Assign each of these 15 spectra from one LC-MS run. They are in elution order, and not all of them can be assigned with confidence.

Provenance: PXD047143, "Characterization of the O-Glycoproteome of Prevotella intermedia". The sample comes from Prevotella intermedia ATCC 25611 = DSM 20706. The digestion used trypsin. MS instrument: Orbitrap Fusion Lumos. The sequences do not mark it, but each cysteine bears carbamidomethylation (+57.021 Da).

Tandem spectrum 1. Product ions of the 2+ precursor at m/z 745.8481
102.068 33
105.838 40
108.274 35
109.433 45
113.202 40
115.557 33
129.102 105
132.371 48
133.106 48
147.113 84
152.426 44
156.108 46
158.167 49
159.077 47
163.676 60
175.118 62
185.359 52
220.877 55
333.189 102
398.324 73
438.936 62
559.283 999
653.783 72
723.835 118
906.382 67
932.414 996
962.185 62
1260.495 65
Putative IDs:
1. IASEMREDPETGR: 90%
Molecular formula: C59H99N19O24S; Bonds covered: 4 of 12; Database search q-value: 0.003; Stretches of unproven order: I1-A2, S3-D8, P9-E10, T11-G12
Ion assignments: int AS 159.077, y1 175.118, y3 333.189, y5 559.283, y11++ 653.783, b8 932.414

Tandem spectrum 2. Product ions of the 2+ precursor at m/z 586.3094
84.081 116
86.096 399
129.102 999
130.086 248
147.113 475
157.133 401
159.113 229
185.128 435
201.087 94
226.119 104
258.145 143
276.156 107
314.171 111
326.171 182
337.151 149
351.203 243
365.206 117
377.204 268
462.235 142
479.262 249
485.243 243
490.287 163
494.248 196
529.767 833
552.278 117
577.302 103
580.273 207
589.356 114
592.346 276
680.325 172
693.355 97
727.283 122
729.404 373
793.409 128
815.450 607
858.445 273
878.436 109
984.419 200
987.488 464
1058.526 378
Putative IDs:
1. IAEEHIQGFK: 99%
Molecular formula: C53H82N14O16; Bonds covered: 9 of 9; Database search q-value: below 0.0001; Stretches of unproven order: none
Ion assignments: imm. K-NH3 84.081, imm. L/I 86.096, y1-H2O 129.102, y1-NH3 130.086, y1 147.113, a2 157.133, b2 185.128, int AE 201.087, b3 314.171, y3 351.203, y6++ 365.206, y4-NH3 462.235, y4 479.262, y8-H2O++ 485.243, y8++ 494.248, y9++ 529.767, a5 552.278, p-H2O++ 577.302, b5 580.273, y5 592.346, b6 693.355, y6 729.404, y7 858.445, b8 878.436, y8 987.488, y9 1058.526

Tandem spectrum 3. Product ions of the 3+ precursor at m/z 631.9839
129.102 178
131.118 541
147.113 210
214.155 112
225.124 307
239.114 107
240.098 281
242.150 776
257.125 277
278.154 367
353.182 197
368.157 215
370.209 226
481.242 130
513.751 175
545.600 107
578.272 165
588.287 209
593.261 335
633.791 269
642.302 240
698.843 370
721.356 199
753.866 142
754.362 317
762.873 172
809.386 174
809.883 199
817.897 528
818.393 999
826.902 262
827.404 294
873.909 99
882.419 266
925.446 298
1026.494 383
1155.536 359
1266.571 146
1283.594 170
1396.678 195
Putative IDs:
1. LQQQLQETGFKGEEMK: 99%
Molecular formula: C81H132N22O28S; Bonds covered: 11 of 15; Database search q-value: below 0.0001; Stretches of unproven order: L1-Q2, G9-F10, G12-E14
Ion assignments: y1-H2O 129.102, y1 147.113, a2 214.155, b2-NH3 225.124, b2 242.150, int QQ 257.125, y2 278.154, b3-NH3 353.182, b3 370.209, b4-NH3 481.242, y9++ 513.751, y10++ 578.272, y5 593.261, y11-NH3++ 633.791, y11++ 642.302, y12++ 698.843, y6 721.356, y13-H2O++ 753.866, y13-NH3++ 754.362, y13++ 762.873, y14-H2O++ 817.897, y14-NH3++ 818.393, y14++ 826.902, y14++ isotope 827.404, y15-NH3++ 882.419, y8 925.446, y9 1026.494, y10 1155.536, y11-NH3 1266.571, y11 1283.594, y12 1396.678

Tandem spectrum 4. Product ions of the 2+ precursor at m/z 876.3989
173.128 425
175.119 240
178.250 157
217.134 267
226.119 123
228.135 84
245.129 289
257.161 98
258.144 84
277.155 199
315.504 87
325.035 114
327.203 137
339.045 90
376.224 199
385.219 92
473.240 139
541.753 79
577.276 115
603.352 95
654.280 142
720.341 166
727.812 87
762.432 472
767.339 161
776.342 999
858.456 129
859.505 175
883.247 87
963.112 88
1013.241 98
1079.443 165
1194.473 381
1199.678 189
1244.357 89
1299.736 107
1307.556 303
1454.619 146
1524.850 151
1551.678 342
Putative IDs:
1. TVPFIDDEDRECQK: 90%
Molecular formula: C73H114N20O28S; Bonds covered: 6 of 13; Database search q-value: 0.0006; Source protein: DNA-directed RNA polymerase subunit beta' (rpoC, A0A2G9IHY2); Stretches of unproven order: T1-V2, D7-D9, R10-K14
Ion assignments: a2 173.128, int PF-CO 217.134, int PF 245.129, y2-H2O 257.161, y2-NH3 258.144, int PFID 473.240, y10++ 654.280, y5 720.341, y11++ 727.812, y12-H2O++ 767.339, y12++ 776.342, y8 1079.443, y9 1194.473, y10 1307.556, y11 1454.619, y12 1551.678

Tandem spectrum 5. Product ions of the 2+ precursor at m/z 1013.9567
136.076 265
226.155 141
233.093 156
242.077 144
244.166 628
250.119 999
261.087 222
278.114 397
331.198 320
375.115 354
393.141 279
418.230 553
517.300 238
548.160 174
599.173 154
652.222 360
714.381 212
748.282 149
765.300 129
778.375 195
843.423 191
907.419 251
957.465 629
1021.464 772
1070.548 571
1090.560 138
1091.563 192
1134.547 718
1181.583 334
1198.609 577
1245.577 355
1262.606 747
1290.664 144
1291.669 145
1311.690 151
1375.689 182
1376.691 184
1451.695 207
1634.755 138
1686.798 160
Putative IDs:
1. NYDGSDIQLNENM[Oxidation]VSSPK: 99%
Molecular formula: C83H131N23O34S; Bonds covered: 12 of 17; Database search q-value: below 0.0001; Source protein: Peptidase T (pepT, A0A2A6EH26); Stretches of unproven order: N1-Y2, G4-D6, N12-M13, P17-K18
Ion assignments: imm. Y 136.076, y2-H2O 226.155, y2 244.166, a2 250.119, b2-NH3 261.087, b2 278.114, y3 331.198, int DGSD 375.115, b3 393.141, y4 418.230, y5 517.300, b6 652.222, y7-CH4SO 714.381, b7-NH3 748.282, b7 765.300, y7 778.375, y8-CH4SO 843.423, y8 907.419, y9-CH4SO 957.465, y9 1021.464, y10-CH4SO 1070.548, y10 1134.547, y11-CH4SO 1198.609, y11-NH3 1245.577, y11 1262.606, y12-CH4SO 1311.690, y12 1375.689, y12 isotope 1376.691

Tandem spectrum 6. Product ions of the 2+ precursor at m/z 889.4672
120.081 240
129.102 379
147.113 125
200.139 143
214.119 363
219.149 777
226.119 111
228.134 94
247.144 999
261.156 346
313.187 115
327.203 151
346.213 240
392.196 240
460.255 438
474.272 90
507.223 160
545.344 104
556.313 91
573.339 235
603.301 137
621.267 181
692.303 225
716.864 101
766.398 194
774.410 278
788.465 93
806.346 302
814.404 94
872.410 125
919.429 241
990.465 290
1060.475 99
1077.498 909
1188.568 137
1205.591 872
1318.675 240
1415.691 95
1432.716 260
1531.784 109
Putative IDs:
1. FVVNIKSALNANDMNK: 99%
Molecular formula: C77H128N22O24S; Bonds covered: 14 of 15; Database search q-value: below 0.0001; Stretches of unproven order: F1-V2
Ion assignments: imm. F 120.081, y1-H2O 129.102, y1 147.113, int NI-CO 200.139, int VN 214.119, a2 219.149, int NI 228.134, b2 247.144, y2 261.156, int VVN 313.187, int VNI 327.203, b3 346.213, y3 392.196, b4 460.255, y4 507.223, a5 545.344, b5-NH3 556.313, b5 573.339, y11++ 603.301, y5 621.267, y6 692.303, y13++ 716.864, y14++ 766.398, b7 788.465, y7 806.346, y8 919.429, y9 990.465, y10-NH3 1060.475, y10 1077.498, y11-NH3 1188.568, y11 1205.591, y12 1318.675, y13-NH3 1415.691, y13 1432.716, y14 1531.784

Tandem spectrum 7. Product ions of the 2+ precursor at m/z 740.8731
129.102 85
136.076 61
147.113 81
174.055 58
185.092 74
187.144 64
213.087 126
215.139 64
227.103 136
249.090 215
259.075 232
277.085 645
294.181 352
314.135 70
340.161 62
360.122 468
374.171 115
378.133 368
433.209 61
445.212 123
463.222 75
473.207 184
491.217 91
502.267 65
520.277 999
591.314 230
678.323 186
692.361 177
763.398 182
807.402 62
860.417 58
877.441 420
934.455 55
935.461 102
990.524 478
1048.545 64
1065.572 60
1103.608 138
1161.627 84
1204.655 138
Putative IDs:
1. M[Oxidation]ETIINATAPEFK: 99%
Molecular formula: C65H105N15O22S; Bonds covered: 10 of 12; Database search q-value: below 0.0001; Source protein: Alkyl hydroperoxide reductase C (ahpC, A0A0H5B3W0); Stretches of unproven order: M1-E2, P10-E11
Ion assignments: y1-H2O 129.102, y1 147.113, int TI-CO 187.144, b2-CH4SO 213.087, int TI 215.139, int PE 227.103, a2 249.090, b2-H2O 259.075, b2 277.085, y2 294.181, b3-CH4SO 314.135, b3-H2O 360.122, int PEF 374.171, b3 378.133, int APEF 445.212, a4 463.222, b4-H2O 473.207, b4 491.217, y4-H2O 502.267, y4 520.277, y5 591.314, y6 692.361, y7 763.398, y8-NH3 860.417, y8 877.441, y9 990.524, y10 1103.608, y11 1204.655

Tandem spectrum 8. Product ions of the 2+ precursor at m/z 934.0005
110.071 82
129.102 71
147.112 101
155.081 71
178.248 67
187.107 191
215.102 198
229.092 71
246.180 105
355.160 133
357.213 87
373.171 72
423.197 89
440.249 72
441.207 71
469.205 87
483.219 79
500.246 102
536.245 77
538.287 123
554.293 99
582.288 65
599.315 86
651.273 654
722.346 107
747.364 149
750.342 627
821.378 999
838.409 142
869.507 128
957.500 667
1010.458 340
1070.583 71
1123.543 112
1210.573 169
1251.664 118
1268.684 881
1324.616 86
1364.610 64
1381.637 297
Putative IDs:
1. VSANNLPTLPIGNSDNLK: 90%
Molecular formula: C80H135N23O28; Bonds covered: 6 of 17; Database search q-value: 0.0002; Stretches of unproven order: V1-S2, A3-L6, P7-T8, P10-I11, G12-L17
Ion assignments: y1-H2O 129.102, y1 147.112, b2 187.107, b4-NH3 355.160, y3-NH3 357.213, b5-NH3 469.205, b6-NH3 582.288, b6 599.315, y7 747.364, y9 957.500, y10 1070.583, y12-NH3 1251.664, y12 1268.684

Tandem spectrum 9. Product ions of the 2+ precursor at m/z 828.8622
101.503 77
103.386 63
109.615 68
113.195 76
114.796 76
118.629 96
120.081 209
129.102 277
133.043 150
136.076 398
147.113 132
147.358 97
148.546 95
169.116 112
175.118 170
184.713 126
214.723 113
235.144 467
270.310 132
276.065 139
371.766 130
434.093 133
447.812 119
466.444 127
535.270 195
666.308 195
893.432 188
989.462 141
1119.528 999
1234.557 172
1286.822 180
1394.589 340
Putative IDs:
1. YVCDPENIMSAAMR: 99%
Molecular formula: C68H109N19O23S3; Bonds covered: 7 of 13; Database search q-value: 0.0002; Stretches of unproven order: Y1-V2, P5-E6, N7-I8, S10-M13
Ion assignments: imm. C(cam) 133.043, imm. Y 136.076, y1 175.118, a2 235.144, int CD 276.065, y5 535.270, y6 666.308, y8 893.432, y10 1119.528, y11 1234.557, y12 1394.589

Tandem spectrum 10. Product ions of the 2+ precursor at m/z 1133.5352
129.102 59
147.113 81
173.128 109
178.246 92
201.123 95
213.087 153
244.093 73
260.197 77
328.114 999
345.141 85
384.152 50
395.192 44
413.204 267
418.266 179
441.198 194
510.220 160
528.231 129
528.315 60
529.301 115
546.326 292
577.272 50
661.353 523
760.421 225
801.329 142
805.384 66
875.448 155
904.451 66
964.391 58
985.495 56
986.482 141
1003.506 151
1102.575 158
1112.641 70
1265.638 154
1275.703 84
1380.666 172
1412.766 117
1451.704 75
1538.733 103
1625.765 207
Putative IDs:
1. SLPDDISSADYVQDVDQSALK: 99%
Molecular formula: C96H152N24O39; Bonds covered: 17 of 20; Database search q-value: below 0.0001; Stretches of unproven order: S1-L2, P3-D4, S18-A19
Ion assignments: y1-H2O 129.102, y1 147.113, a2 173.128, b2 201.123, int PD 213.087, int QD 244.093, y2 260.197, int PDD 328.114, b4-H2O 395.192, b4 413.204, y4 418.266, int LPDD 441.198, b5-H2O 510.220, b5 528.231, y5-H2O 528.315, y5-NH3 529.301, y5 546.326, y6 661.353, y7 760.421, y8 875.448, y9-H2O 985.495, y9-NH3 986.482, y9 1003.506, y10 1102.575, y11 1265.638, y12 1380.666, y13 1451.704, y14 1538.733, y15 1625.765

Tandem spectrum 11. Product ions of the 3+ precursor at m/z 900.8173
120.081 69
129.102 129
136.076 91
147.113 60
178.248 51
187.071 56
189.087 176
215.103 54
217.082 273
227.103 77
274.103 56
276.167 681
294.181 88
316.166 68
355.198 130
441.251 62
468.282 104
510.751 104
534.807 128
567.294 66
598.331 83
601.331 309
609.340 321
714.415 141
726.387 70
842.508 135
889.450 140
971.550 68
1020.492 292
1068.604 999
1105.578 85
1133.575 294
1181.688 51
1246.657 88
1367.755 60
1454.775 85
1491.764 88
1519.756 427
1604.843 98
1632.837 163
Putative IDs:
1. INRVDQYMILSGEIPEKLPLDTR: 99%
Molecular formula: C119H198N32O37S; Bonds covered: 14 of 22; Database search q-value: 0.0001; Stretches of unproven order: I1-D5, G12-E13, P19-D21, T22-R23
Ion assignments: imm. Y 136.076, int GE 187.071, int DT-CO 189.087, int VD 215.103, int DT 217.082, int PE 227.103, int SGE 274.103, y2 276.167, int PEK 355.198, int IPEK 468.282, b8++ 510.751, y9++ 534.807, b9++ 567.294, b5 598.331, y5 601.331, y6 714.415, b6 726.387, y7 842.508, b7 889.450, y8 971.550, b8 1020.492, y9 1068.604, a9 1105.578, b9 1133.575, y10 1181.688, b10 1246.657, y12 1367.755, y13 1454.775, a13 1491.764, b13 1519.756, a14 1604.843, b14 1632.837

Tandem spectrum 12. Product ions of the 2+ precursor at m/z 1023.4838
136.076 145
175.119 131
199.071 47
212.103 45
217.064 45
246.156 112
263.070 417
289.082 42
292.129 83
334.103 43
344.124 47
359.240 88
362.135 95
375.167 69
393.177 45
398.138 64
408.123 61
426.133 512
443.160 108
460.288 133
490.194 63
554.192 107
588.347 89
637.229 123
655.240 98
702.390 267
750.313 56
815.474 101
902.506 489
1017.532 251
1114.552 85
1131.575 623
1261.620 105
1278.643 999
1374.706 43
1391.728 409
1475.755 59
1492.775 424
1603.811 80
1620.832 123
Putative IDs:
1. M[Oxidation]DYQTLFNDSINQTLAR: 99%
Molecular formula: C87H136N24O31S; Bonds covered: 15 of 16; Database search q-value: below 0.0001; Stretches of unproven order: M1-D2
Ion assignments: imm. Y 136.076, y1 175.119, b2-CH4SO 199.071, y2 246.156, b2 263.070, int YQ 292.129, y3 359.240, b3-CH4SO 362.135, int YQT-H2O 375.167, int YQT 393.177, a3 398.138, b3-H2O 408.123, b3 426.133, y4 460.288, b4-CH4SO 490.194, b4 554.192, y5 588.347, b5-H2O 637.229, b5 655.240, y6 702.390, b6-H2O 750.313, y7 815.474, y8 902.506, y9 1017.532, y10-NH3 1114.552, y10 1131.575, y11-NH3 1261.620, y11 1278.643, y12-NH3 1374.706, y12 1391.728, y13-NH3 1475.755, y13 1492.775, y14-NH3 1603.811, y14 1620.832

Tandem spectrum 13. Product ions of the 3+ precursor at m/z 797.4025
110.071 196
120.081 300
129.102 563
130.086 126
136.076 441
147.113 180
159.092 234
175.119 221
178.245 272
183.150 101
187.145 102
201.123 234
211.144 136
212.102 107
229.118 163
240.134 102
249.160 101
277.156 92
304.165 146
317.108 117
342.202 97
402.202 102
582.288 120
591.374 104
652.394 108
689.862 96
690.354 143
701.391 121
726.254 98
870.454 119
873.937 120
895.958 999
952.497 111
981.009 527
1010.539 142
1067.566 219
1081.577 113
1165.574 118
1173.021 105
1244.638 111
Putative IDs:
1. SGDGIGLPVSEPVDYTPDFLRR: 90%
Molecular formula: C106H164N28O35; Bonds covered: 8 of 21; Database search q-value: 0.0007; Stretches of unproven order: S1-G4, P8-E11, P12-D14, Y15-D18, F19-R21
Ion assignments: imm. F 120.081, imm. Y 136.076, y1 175.119, int LP-CO 183.150, int LP 211.144, b4 317.108, b7-H2O 582.288, y4 591.374, y11++ 689.862, y15++ 895.958, y16++ 952.497, y17++ 981.009, y8 1067.566, y9-NH3 1165.574

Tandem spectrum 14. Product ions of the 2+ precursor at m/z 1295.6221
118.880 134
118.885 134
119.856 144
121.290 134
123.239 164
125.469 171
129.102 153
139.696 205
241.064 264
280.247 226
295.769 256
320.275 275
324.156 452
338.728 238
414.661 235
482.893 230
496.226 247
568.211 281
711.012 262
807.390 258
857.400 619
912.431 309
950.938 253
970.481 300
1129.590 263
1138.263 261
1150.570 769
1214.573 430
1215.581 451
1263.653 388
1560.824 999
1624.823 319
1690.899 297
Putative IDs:
1. CPPETFSFPSLLPM[Oxidation]IPGMYAYR: 60%
2. another sequence or form: 40%
Ion assignments: int PPE 324.156, y7 857.400, y8 970.481, y10-CH4SO 1150.570, y10 1214.573, y21++ 1215.581, y11-CH4SO 1263.653, y14-CH4SO 1560.824, y14 1624.823

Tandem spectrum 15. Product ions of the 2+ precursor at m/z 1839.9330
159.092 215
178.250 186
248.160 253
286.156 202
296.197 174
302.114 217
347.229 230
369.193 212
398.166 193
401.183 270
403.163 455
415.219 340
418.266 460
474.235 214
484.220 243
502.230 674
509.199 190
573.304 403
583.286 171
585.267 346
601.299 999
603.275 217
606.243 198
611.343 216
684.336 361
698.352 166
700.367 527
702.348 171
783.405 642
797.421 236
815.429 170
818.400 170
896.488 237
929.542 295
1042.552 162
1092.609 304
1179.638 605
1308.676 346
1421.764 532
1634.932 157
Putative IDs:
1. VVTDWVTIQPNDAPETYDLVLESYGNNLIAVTK as its M+1 isotope: 90%
Molecular formula: C166H257N39O55; Bonds covered: 12 of 32; Stretches of unproven order: V1-D4, T7-Q9, P10-V20, G25-I29, T32-K33
Ion assignments: imm. W 159.092, y2 248.160, int WV 286.156, int DW 302.114, y3 347.229, int PNDA 398.166, int DWV 401.183, int TDW 403.163, b4 415.219, y4 418.266, int VTDW 502.230, a5 573.304, b5-H2O 583.286, b5 601.299, int PETYD 606.243, b6 700.367, b7-H2O 783.405, b8-H2O 896.488, y9 929.542, b9 1042.552, y10 1092.609, y11 1179.638, y12 1308.676, y13 1421.764